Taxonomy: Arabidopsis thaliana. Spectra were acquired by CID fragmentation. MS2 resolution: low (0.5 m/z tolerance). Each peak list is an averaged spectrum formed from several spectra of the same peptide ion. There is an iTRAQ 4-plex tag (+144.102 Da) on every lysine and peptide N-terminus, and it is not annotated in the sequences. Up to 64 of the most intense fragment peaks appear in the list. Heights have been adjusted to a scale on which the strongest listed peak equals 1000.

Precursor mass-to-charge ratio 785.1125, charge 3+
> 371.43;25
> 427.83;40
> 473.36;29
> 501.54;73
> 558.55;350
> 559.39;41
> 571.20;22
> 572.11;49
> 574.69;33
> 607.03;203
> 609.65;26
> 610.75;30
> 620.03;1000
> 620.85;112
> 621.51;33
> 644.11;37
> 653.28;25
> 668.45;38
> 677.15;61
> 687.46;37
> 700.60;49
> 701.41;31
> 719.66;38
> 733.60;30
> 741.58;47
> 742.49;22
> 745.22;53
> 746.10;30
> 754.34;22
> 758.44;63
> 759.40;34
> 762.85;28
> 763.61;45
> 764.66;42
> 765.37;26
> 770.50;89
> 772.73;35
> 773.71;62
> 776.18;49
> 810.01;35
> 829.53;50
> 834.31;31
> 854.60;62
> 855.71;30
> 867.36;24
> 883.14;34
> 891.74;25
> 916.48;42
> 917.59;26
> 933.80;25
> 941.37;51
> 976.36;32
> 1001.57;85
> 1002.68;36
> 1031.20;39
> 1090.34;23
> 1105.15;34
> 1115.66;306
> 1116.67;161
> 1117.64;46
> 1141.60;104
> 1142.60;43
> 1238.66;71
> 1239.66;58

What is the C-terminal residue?
R (arginine).

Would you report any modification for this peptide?
No, there is none to report.

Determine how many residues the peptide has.
It contains 20 residues.

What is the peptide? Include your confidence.
GKGPIIFNPPQSAADVAQVR (firm, 99%)

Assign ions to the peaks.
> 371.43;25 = unknown
> 427.83;40 = unknown
> 473.36;29 = y(4)
> 501.54;73 = unknown
> 558.55;350 = b(8)^2
> 559.39;41 = unknown
> 571.20;22 = unknown
> 572.11;49 = unknown
> 574.69;33 = unknown
> 607.03;203 = b(9)^2
> 609.65;26 = unknown
> 610.75;30 = unknown
> 620.03;1000 = y(12)^2
> 620.85;112 = unknown
> 621.51;33 = unknown
> 644.11;37 = unknown
> 653.28;25 = unknown
> 668.45;38 = unknown
> 677.15;61 = unknown
> 687.46;37 = y(6)
> 700.60;49 = unknown
> 701.41;31 = unknown
> 719.66;38 = unknown
> 733.60;30 = unknown
> 741.58;47 = unknown
> 742.49;22 = unknown
> 745.22;53 = unknown
> 746.10;30 = unknown
> 754.34;22 = unknown
> 758.44;63 = y(7)
> 759.40;34 = y(7) iso1
> 762.85;28 = unknown
> 763.61;45 = unknown
> 764.66;42 = unknown
> 765.37;26 = unknown
> 770.50;89 = unknown
> 772.73;35 = unknown
> 773.71;62 = unknown
> 776.18;49 = unknown
> 810.01;35 = unknown
> 829.53;50 = y(8)
> 834.31;31 = unknown
> 854.60;62 = b(6)
> 855.71;30 = b(6) iso1
> 867.36;24 = unknown
> 883.14;34 = unknown
> 891.74;25 = unknown
> 916.48;42 = y(9)
> 917.59;26 = y(9) iso1
> 933.80;25 = unknown
> 941.37;51 = unknown
> 976.36;32 = unknown
> 1001.57;85 = b(7)
> 1002.68;36 = b(7) iso1
> 1031.20;39 = unknown
> 1090.34;23 = unknown
> 1105.15;34 = unknown
> 1115.66;306 = b(8)
> 1116.67;161 = b(8) iso1
> 1117.64;46 = unknown
> 1141.60;104 = y(11)
> 1142.60;43 = y(11) iso1
> 1238.66;71 = y(12)
> 1239.66;58 = y(12) iso1

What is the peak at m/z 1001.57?
At m/z 1001.57: b(7), corresponding to the first 7 residues (GKGPIIF), charge 1+.

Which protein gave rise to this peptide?
Uroporphyrinogen decarboxylase 2, chloroplastic (HEME2, O22886), residues 141 to 160.

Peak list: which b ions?
b6, b7, b8 and b9.

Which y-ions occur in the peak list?
y4, y6, y7, y8, y9, y11 and y12.